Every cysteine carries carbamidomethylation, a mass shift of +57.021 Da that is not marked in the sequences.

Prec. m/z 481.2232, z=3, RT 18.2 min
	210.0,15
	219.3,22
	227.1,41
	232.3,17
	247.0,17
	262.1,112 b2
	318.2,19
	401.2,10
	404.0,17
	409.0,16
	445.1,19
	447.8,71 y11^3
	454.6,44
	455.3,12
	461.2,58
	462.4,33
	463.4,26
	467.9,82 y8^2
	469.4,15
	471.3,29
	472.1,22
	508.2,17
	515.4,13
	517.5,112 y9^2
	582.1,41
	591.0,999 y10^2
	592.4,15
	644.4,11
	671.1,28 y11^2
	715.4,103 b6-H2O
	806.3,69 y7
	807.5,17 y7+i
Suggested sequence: TCFVKPSCTEGR
ID confidence: 0.99
Modifications: only the fixed ones
Theoretical neutral mass: 1440.6490 Da
Mass error: -0.8 ppm
Share of listed intensity explained: 75%
Backbone bonds with an ion: 5 of 11
Precursor neutral mass: 1440.648 Da
Order not fixed by the main ion series: P6-R12

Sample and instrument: Sampled organism(s): Verticillium longisporum. The sample: strain: Vl43; material: culture supernatant (exoproteome); medium: simulated xylem medium; time: 4 days in test medium after 4 days pre-culture. Digestion: trypsin. MS2 spectra: CID, acquired on LTQ Orbitrap Velos. The fragment scans are low resolution (about ±0.5 m/z).